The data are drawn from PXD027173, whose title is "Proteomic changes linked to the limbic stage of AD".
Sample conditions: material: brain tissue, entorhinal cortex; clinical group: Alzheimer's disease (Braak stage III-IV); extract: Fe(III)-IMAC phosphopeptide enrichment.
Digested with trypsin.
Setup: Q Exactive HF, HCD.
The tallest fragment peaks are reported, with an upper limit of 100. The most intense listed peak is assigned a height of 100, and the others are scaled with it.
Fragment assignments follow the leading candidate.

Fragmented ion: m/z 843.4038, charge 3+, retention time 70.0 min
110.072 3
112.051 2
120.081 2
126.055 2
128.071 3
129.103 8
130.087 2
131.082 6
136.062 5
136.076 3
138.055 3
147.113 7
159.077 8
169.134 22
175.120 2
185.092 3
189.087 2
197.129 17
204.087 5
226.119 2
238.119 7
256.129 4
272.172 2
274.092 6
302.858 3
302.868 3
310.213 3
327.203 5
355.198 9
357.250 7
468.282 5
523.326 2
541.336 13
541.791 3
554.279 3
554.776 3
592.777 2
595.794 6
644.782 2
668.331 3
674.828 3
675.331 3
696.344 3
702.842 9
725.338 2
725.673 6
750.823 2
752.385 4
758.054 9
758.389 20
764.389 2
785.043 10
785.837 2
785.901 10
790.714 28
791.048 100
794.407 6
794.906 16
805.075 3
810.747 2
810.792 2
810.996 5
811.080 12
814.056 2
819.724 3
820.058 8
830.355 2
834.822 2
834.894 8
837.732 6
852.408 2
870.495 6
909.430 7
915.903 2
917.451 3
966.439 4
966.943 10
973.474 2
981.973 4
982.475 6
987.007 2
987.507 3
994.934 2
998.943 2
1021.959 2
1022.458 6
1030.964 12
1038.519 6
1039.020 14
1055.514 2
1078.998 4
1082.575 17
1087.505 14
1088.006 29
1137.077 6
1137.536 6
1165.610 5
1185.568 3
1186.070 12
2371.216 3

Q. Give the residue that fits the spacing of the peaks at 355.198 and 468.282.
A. The step is 113.084; leucine or isoleucine (L/I) has residue mass 113.084 and matches it.

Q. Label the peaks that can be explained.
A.
110.072 → immonium H
129.103 → y1-H2O
130.087 → y1-NH3
131.082 → a2
147.113 → y1
159.077 → b2
238.119 → b3-H2O
256.129 → b3
310.213 → int PVL
327.203 → a4
355.198 → b4
357.250 → y3
468.282 → b5
523.326 → y5-H2O
541.336 → y5
541.791 → y10++
554.279 → int PVLED
668.331 → int PVLEDN
674.828 → b13-H3PO4++
675.331 → b13-H3PO4++ 13C
696.344 → y12++
790.714 → y21+++
810.747 → p-H3PO4+++
819.724 → y22+++
820.058 → y22+++ 13C
837.732 → p-NH3+++
870.495 → y8
917.451 → y17-H3PO4++
966.439 → y17++
966.943 → y17++ 13C
981.973 → y18-H3PO4++
982.475 → y18-H3PO4++ 13C
1021.959 → y18-H2O++
1022.458 → y18-NH3++
1030.964 → y18++
1038.519 → y19-H3PO4++
1039.020 → y19-H3PO4++ 13C
1078.998 → y19-NH3++
1082.575 → y10
1087.505 → y19++
1088.006 → y19++ 13C
1165.610 → y11-H3PO4
1185.568 → y21++

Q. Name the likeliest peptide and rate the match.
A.
1) ASPVLEDNSSHKT[Phospho]PDSLEPSPLK (confident, 98%)